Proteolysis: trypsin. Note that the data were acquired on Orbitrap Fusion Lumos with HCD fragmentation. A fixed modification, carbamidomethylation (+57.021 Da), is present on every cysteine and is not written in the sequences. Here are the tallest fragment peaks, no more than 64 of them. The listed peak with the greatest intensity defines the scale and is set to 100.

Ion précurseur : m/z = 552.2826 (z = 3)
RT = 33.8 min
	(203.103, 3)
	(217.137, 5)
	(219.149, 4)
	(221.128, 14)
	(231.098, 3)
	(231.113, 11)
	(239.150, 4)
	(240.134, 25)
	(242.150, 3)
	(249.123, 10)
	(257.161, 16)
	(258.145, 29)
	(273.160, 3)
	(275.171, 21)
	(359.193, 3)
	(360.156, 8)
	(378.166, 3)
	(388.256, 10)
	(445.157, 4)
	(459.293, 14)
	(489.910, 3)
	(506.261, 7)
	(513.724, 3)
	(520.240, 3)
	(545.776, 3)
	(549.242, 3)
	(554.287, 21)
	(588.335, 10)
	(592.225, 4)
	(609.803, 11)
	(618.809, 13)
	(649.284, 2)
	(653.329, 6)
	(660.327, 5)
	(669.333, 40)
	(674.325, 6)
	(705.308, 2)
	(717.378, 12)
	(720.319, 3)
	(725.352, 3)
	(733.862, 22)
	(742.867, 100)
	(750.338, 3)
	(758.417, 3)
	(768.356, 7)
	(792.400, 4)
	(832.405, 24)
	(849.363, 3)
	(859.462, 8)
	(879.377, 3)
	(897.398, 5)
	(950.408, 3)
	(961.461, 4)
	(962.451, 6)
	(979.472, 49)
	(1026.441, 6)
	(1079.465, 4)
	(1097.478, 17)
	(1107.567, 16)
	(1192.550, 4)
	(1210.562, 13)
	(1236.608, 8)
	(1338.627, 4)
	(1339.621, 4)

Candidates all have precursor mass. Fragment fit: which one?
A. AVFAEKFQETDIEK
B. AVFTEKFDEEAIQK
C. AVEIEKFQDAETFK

Candidate B: AVFTEKFDEEAIQK. Matches among the b and y ions: 3 for A, 15 for B and 2 for C.

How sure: confident, 99%
Marked peaks:
ion	m/z
y12^2	742.867
y8	979.472
y11^2	669.333
y2-NH3	258.145
y7	832.405
y12-H2O^2	733.862
y2	275.171
y9^2	554.287
y9	1107.567
y2-H2O	257.161
y4	459.293
int. FT-CO	221.128
y10^2	618.809
y6	717.378
int. FT-H2O	231.113
y10-H2O^2	609.803
y5	588.335
y3	388.256
int. FT	249.123
y10	1236.608
int. FTE-H2O	360.156
int. FTEK	506.261
y8-NH3	962.451
y11-H2O^2	660.327
y8-H2O	961.461
y13^2	792.400
int. DEEA	445.157
int. TE-CO	203.103
int. IQ	242.150
int. TE	231.098
y6^2	359.193
int. FTE	378.166
int. EKFD	520.240
y9-NH3^2	545.776